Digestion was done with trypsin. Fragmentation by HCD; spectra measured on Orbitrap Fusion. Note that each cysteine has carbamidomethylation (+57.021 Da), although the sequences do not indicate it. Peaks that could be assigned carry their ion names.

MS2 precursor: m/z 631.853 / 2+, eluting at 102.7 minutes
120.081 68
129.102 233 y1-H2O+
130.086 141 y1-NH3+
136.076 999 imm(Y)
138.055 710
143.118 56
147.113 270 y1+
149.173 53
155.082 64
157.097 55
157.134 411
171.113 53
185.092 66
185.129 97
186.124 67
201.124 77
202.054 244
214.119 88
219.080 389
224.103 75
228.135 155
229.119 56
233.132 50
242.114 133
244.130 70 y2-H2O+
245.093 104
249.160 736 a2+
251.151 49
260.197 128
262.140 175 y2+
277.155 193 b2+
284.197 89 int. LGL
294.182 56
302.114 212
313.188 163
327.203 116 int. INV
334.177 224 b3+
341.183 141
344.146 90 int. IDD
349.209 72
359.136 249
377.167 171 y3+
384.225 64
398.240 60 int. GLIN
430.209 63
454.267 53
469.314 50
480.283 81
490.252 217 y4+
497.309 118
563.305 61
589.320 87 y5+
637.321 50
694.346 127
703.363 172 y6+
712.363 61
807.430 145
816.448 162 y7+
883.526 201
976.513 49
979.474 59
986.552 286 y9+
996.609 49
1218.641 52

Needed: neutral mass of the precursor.
By the relation M = (m/z − 1.00728) × 2, M is 1261.691 Da.

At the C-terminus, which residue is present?
Lysine, K.

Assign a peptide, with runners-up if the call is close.
YLGLINVIDDK
Reliability: 99%
Alternatives: none close

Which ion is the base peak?
The peak at m/z 136.076 belongs to imm(Y), i.e. the immonium ion of tyrosine.

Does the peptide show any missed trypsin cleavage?
Zero missed sites.

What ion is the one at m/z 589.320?
The ion at m/z 589.320 is y5+, corresponding to the last 5 residues (VIDDK), charge 1+.